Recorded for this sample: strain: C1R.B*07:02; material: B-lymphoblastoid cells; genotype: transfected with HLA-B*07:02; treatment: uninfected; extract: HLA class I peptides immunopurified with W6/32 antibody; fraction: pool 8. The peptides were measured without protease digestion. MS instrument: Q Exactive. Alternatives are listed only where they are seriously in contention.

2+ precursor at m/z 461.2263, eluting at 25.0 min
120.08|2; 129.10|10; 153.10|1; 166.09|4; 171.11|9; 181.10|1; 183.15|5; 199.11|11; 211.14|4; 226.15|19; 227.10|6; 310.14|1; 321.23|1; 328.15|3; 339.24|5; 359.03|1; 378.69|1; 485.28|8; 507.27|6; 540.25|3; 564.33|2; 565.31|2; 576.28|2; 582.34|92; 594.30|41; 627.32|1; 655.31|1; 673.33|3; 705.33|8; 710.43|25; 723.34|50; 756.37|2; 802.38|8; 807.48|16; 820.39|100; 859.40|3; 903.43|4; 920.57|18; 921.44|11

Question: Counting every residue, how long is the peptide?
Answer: A total of 9 residues.

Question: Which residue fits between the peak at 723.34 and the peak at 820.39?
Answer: Difference 97.05, in line with proline (P) (residue mass 97.05).

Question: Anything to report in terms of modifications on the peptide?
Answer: No, nothing to report.

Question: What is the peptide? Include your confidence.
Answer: TPESGRGAF
How sure: 0.99
Runners-up: n/a

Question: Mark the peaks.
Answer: y1 at 166.09, y5 at 507.27, y6 at 594.30, y7 at 723.34, y8 at 820.39, b2 at 199.11, b3 at 328.15, b8 at 756.37, b8 2+ at 378.69, y7-H2O at 705.33, y8-H2O at 802.38, b2-H2O at 181.10, b3-H2O at 310.14, a2 at 171.11, p at 921.44, internal PE at 227.10, F immonium at 120.08

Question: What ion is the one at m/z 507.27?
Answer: The annotation at m/z 507.27 is y5, which stands for the last 5 residues (GRGAF), charge 1+.

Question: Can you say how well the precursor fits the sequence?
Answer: With a calculated m/z of 461.2249, the error comes to +3.1 ppm.